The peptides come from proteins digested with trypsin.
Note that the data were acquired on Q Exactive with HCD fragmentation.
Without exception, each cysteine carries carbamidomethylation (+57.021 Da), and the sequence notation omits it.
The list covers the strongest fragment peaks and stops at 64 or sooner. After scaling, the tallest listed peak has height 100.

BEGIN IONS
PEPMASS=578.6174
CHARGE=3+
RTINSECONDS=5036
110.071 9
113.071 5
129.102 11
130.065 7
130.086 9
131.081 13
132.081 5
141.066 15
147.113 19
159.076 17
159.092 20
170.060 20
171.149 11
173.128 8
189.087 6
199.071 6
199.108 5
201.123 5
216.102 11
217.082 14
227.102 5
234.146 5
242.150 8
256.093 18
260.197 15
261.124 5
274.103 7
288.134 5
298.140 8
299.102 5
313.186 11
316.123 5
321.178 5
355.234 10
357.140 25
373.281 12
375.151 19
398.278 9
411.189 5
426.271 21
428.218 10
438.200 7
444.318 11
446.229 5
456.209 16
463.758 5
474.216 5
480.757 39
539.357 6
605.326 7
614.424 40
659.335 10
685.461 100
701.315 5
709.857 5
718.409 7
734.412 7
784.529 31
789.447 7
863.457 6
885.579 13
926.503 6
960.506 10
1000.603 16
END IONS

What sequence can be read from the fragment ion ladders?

The uncharged mass of the precursor at m/z 578.6174 (3+) is 1732.830 Da.

y fragments, read from the C-terminus, starting with one water and one proton (19.018):
y1 147.113: +128.095 = K
y2 234.146: +87.033 = S
y3 321.178: +87.032 = S
y? 605.326: +284.148 = possibly Q + R
y? 718.409: +113.083 = L/I
y? 789.447: +71.038 = A
y? 926.503: +137.056 = H
Step from the final y ion to the whole peptide (MH+): 807.33 = a gap that this step does not resolve

That gives [gap 807.33]HAL[gap 284.148]SSK; these steps do not settle the rest. Leu and Ile weigh the same, so both are written L.

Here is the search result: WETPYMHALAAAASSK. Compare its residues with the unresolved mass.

807.33 = WETPYM (calculated 807.326)
284.148 = AAAA (calculated 284.148)
Total: 1732.824 Da calculated, 1732.830 Da from the precursor.

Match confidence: very strong
Peak annotations:
- imm(W), 159.092
- y1, 147.113
- y1-H2O, 129.102
- y13^2, 659.335
- y1-NH3, 130.086
- imm(H), 110.071
- y8, 718.409
- y9, 789.447
- y7, 605.326
- y10, 926.503
- y14^2, 709.857
- y3, 321.178
- y2, 234.146
- y5-NH3, 446.229
- a2, 288.134
- y10^2, 463.758